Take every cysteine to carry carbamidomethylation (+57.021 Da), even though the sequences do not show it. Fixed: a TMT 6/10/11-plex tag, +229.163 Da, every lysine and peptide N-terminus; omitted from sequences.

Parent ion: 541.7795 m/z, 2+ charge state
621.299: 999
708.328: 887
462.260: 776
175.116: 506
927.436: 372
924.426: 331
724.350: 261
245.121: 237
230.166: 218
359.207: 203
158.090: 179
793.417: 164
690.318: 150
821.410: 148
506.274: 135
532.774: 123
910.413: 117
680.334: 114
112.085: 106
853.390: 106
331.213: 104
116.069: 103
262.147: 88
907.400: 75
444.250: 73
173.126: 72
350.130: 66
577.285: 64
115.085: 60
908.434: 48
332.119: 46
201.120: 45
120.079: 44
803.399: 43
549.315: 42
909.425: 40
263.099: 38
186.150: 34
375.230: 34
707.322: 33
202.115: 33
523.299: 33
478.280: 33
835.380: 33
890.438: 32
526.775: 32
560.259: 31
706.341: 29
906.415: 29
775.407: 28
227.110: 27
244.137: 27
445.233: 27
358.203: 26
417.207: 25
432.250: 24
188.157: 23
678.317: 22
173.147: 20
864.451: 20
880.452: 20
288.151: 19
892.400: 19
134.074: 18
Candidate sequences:
1. EFDSISR (0.99)
Calculated mass: 1081.5607 Da; Precursor error: -15.0 ppm; Explained intensity: 79%; Bond coverage: 6 of 6; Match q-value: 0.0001; Species: Mus musculus; Neutral mass: 1081.544 Da
Assigned peaks: immonium R-NH3 = 112.085, immonium F = 120.079, y1-NH3+ = 158.090, internal SI-CO = 173.126, y1+ = 175.116, internal SI = 201.120, tag ion = 230.166, y2-H2O+ = 244.137, y2-NH3+ = 245.121, y2+ = 262.147, internal FD = 263.099, internal SIS = 288.151, a1+ = 331.213, internal FDS-H2O = 332.119, internal FDS = 350.130, y3-NH3+ = 358.203, b1+ = 359.207, y3+ = 375.230, y4-H2O+ = 444.250, y4-NH3+ = 445.233, y4+ = 462.260, a2+ = 478.280, b2+ = 506.274, parent-H2O++ = 532.774, y5-NH3+ = 560.259, y5+ = 577.285, b3+ = 621.299, a4+ = 680.334, b4-H2O+ = 690.318, y6-H2O+ = 706.341, y6-NH3+ = 707.322, b4+ = 708.328, y6+ = 724.350, a5+ = 793.417, b5-H2O+ = 803.399, b5+ = 821.410, a6+ = 880.452, b6-H2O+ = 890.438, b6+ = 908.434

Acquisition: The sample material stems from Mus musculus. Conditions of this sample: run type: fraction series; material: striatum; mixed conditions: vehicle + L-dopa and sitagliptin + L-dopa; fraction: fraction 01. Proteolysis: trypsin. The fragmentation method was HCD, and the measurements were made on Orbitrap Exploris 240.